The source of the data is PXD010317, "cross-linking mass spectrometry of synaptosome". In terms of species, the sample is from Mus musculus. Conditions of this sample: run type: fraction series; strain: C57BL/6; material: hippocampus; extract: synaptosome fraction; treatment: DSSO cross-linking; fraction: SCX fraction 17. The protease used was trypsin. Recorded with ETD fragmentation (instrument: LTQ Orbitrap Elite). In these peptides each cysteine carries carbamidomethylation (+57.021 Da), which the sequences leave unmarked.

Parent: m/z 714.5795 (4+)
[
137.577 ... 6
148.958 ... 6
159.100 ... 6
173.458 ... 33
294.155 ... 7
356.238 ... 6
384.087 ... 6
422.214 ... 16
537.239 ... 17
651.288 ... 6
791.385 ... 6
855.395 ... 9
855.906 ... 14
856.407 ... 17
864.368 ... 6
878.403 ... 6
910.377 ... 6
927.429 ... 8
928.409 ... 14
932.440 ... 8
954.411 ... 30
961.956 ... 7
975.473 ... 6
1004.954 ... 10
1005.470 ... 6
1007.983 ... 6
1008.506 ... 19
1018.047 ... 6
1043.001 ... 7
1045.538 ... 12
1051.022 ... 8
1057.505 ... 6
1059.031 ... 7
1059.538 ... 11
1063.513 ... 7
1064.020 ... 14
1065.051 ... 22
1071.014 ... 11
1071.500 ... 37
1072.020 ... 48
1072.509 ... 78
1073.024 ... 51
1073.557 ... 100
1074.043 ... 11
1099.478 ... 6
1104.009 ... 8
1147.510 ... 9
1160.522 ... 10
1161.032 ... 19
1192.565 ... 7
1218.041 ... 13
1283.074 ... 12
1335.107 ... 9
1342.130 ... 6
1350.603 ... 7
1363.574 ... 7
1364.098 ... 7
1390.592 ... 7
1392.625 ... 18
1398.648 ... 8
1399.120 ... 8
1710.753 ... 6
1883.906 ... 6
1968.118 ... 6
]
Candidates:
1) GDSTLPM[+15.9949]NRNPLHNEDGLPNNDQYK	0.90
Error: -1.8 ppm | Bonds covered: 8 of 24 | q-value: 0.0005 | Source protein: Glutamate receptor ionotropic, NMDA 2A (Grin2a, P35436) | Protein's organism: Mus musculus | Measured neutral mass: 2854.289 Da
Fragment assignments:
[
137.577 ... 6 none
148.958 ... 6 none
159.100 ... 6 none
173.458 ... 33 none
294.155 ... 7 z2
356.238 ... 6 none
384.087 ... 6 none
422.214 ... 16 z3
537.239 ... 17 z4
651.288 ... 6 z5
791.385 ... 6 none
855.395 ... 9 c15^2
855.906 ... 14 none
856.407 ... 17 none
864.368 ... 6 none
878.403 ... 6 none
910.377 ... 6 none
927.429 ... 8 none
928.409 ... 14 none
932.440 ... 8 none
954.411 ... 30 none
961.956 ... 7 none
975.473 ... 6 z8
1004.954 ... 10 none
1005.470 ... 6 c9
1007.983 ... 6 none
1008.506 ... 19 none
1018.047 ... 6 none
1043.001 ... 7 none
1045.538 ... 12 none
1051.022 ... 8 none
1057.505 ... 6 none
1059.031 ... 7 none
1059.538 ... 11 none
1063.513 ... 7 none
1064.020 ... 14 none
1065.051 ... 22 none
1071.014 ... 11 none
1071.500 ... 37 none
1072.020 ... 48 none
1072.509 ... 78 none
1073.024 ... 51 none
1073.557 ... 100 none
1074.043 ... 11 none
1099.478 ... 6 none
1104.009 ... 8 none
1147.510 ... 9 z10
1160.522 ... 10 c21^2
1161.032 ... 19 c21^2 M+1
1192.565 ... 7 none
1218.041 ... 13 c22^2
1283.074 ... 12 none
1335.107 ... 9 none
1342.130 ... 6 none
1350.603 ... 7 none
1363.574 ... 7 none
1364.098 ... 7 none
1390.592 ... 7 z12
1392.625 ... 18 none
1398.648 ... 8 none
1399.120 ... 8 none
1710.753 ... 6 none
1883.906 ... 6 none
1968.118 ... 6 none
]